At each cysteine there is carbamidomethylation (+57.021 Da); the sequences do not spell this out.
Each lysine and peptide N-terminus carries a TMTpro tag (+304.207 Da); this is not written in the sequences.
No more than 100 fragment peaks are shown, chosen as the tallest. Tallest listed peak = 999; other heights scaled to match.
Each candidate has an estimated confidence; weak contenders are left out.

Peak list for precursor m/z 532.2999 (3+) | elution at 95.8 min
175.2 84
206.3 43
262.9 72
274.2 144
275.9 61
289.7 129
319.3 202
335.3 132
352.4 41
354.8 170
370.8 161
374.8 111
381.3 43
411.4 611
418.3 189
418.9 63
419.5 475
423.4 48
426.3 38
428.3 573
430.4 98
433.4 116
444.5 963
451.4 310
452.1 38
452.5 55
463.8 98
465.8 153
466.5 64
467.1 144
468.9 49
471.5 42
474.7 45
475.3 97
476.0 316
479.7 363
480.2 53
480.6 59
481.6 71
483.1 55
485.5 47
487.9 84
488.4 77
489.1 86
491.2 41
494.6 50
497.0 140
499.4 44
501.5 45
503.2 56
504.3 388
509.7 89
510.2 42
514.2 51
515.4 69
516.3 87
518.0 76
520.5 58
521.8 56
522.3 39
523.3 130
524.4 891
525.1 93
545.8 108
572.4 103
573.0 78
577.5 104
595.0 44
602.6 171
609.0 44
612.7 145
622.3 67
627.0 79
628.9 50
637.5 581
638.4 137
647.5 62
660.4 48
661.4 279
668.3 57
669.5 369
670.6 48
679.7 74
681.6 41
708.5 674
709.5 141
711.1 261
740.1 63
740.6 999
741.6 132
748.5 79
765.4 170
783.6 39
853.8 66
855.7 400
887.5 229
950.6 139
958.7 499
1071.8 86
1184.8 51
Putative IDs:
  FCGAFAILHVR: 99%
Precursor mass error: +0.3 ppm; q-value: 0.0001; From protein: Glucose 1,6-bisphosphate synthase (Pgm2l1, Q8CAA7); Order not fixed by the main ion series: C2-G3
Fragment ions: y1 (175.2), y2 (274.2), y3 (411.4), y4 (524.4), y5 (637.5), y5 2+ (319.3), y6 (708.5), y6 2+ (354.8), y7 (855.7), y7 2+ (428.3), y8 2+ (463.8), y10 2+ (572.4), b3 (669.5), b4 (740.6), b5 (887.5), b5 2+ (444.5), b6 (958.7), b6 2+ (479.7), b7 (1071.8), b8 (1184.8), b9 2+ (661.4), b10 2+ (711.1), y5 isotope (638.4), b3 isotope (670.6), y6 isotope (709.5), b4 isotope (741.6)

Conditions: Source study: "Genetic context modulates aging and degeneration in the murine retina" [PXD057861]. Taxon: Mus musculus. Experimental condition: material: retina; mixed conditions: nine mouse strains at 4, 12 and 18 months, both sexes, plus pooled carrier channel. Cleavage enzyme: trypsin. The instrument in this experiment was Orbitrap Eclipse; ions were fragmented by CID. Fragment tolerance: 0.5 m/z.